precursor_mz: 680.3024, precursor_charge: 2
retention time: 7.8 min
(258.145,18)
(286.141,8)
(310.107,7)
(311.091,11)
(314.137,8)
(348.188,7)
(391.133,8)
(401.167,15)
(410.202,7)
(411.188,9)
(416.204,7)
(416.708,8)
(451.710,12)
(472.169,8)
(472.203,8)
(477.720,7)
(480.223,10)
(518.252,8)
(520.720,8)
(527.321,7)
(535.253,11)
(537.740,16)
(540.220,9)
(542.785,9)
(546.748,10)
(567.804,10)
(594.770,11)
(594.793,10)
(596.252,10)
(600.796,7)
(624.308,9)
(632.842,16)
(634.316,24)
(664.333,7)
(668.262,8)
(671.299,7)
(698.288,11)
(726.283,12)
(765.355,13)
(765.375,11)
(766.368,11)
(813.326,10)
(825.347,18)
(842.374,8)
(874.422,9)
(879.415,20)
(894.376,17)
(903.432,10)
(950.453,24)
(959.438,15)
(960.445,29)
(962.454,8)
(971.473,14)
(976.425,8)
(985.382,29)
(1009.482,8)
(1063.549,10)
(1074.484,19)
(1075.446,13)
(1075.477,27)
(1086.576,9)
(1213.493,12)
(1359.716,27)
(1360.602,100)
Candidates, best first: {"[Carbamidomethyl]-DIDGHMVC[Carbamidomethyl]LDK": "65%", "D[Carbamidomethyl]IDGHMVC[Carbamidomethyl]LDK": "5%", "another sequence or form": "30%"}
Localization is not certain.
Precursor neutral mass: 1358.590 Da
Fragment assignments for the first candidate: 258.145 = a2, 286.141 = b2, 401.167 = b3, 451.710 = y7++, 480.223 = y8++, 535.253 = y4, 537.740 = y9++, 634.316 = y5, 671.299 = p-H2O++, 698.288 = a6, 726.283 = b6, 765.355 = y6, 825.347 = b7, 959.438 = y8, 985.382 = b8, 1074.484 = y9, 1213.493 = b10

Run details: Species of origin: Mus musculus. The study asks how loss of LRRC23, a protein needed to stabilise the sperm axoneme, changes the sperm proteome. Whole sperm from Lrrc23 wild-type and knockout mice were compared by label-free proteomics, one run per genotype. Recorded for this sample: material: sperm; genotype: Lrrc23 knockout; extract: urea lysate, trypsin digest. The protease here was trypsin. The spectra were recorded on timsTOF Pro.